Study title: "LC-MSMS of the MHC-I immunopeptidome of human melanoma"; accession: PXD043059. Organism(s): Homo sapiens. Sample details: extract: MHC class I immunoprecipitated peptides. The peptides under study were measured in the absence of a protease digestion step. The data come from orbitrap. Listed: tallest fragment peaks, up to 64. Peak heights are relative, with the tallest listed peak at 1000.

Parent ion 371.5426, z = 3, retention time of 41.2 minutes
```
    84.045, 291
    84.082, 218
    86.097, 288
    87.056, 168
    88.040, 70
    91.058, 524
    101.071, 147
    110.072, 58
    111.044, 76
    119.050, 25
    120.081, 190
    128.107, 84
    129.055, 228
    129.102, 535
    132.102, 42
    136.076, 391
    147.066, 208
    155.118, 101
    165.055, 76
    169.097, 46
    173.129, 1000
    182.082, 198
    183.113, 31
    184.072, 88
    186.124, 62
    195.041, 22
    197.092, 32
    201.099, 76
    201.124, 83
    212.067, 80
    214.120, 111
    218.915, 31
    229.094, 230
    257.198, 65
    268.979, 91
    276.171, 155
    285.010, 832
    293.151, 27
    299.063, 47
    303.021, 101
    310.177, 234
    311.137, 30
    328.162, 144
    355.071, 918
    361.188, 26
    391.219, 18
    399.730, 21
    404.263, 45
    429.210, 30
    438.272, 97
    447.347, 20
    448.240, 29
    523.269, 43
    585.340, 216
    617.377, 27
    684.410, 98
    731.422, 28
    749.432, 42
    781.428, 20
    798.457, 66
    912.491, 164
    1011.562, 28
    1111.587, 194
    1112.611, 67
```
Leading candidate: TVNNVFKKY, secure
Modified residues: none; Molecular formula: C52H81N13O14; Calculated mass: 1111.6026 Da; Error: +3.0 ppm; Cleavages seen: 8 of 8; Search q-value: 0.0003; Protein: Programmed cell death protein 10 (PDCD10, Q9BUL8); Protein positions: 144-152; Precursor neutral mass: 1111.606 Da
Matched peaks:
```
    84.045, 291 unassigned
    84.082, 218 Imm-K-17
    86.097, 288 unassigned
    87.056, 168 Imm-N
    88.040, 70 unassigned
    91.058, 524 unassigned
    101.071, 147 unassigned
    110.072, 58 unassigned
    111.044, 76 unassigned
    119.050, 25 unassigned
    120.081, 190 Imm-F
    128.107, 84 unassigned
    129.055, 228 unassigned
    129.102, 535 unassigned
    132.102, 42 unassigned
    136.076, 391 Imm-Y
    147.066, 208 unassigned
    155.118, 101 unassigned
    165.055, 76 unassigned
    169.097, 46 unassigned
    173.129, 1000 a2
    182.082, 198 y1
    183.113, 31 b2-18
    184.072, 88 unassigned
    186.124, 62 unassigned
    195.041, 22 unassigned
    197.092, 32 unassigned
    201.099, 76 unassigned
    201.124, 83 b2
    212.067, 80 unassigned
    214.120, 111 unassigned
    218.915, 31 unassigned
    229.094, 230 unassigned
    257.198, 65 unassigned
    268.979, 91 unassigned
    276.171, 155 unassigned
    285.010, 832 unassigned
    293.151, 27 y2-17
    299.063, 47 unassigned
    303.021, 101 unassigned
    310.177, 234 y2
    311.137, 30 unassigned
    328.162, 144 internal VNN
    355.071, 918 unassigned
    361.188, 26 internal NVF
    391.219, 18 y6-17^2
    399.730, 21 y6^2
    404.263, 45 unassigned
    429.210, 30 b4
    438.272, 97 y3
    447.347, 20 unassigned
    448.240, 29 y7-17^2
    523.269, 43 unassigned
    585.340, 216 y4
    617.377, 27 unassigned
    684.410, 98 y5
    731.422, 28 unassigned
    749.432, 42 unassigned
    781.428, 20 y6-17
    798.457, 66 y6
    912.491, 164 y7
    1011.562, 28 y8
    1111.587, 194 unassigned
    1112.611, 67 parent
```